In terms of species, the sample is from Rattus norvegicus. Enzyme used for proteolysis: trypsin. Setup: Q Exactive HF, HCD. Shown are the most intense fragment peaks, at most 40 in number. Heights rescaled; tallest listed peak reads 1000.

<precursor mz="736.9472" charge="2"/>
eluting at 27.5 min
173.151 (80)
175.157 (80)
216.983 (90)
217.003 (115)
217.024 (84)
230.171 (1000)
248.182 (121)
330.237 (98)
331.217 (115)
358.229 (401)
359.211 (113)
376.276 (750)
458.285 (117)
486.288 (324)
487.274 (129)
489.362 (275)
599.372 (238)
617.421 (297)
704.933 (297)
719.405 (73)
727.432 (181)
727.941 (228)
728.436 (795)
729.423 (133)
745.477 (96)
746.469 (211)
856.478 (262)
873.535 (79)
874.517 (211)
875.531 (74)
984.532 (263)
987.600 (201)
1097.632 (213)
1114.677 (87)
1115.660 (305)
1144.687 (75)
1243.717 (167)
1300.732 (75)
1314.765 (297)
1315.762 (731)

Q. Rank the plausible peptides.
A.
  [+229.1629]-QQLQEQLK[+229.1629] | 0.99

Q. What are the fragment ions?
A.
tag ion	230.17
a1	330.24
b1	358.23
y1	376.28
a2	458.29
b2	486.29
y2	489.36
b3	599.37
y3	617.42
b4	727.43
precursor-H2O++	727.94
precursor-NH3++	728.44
y4-NH3	729.42
y4	746.47
b5	856.48
y5	874.52
b6	984.53
y6	987.60
b7	1097.63
y7	1115.66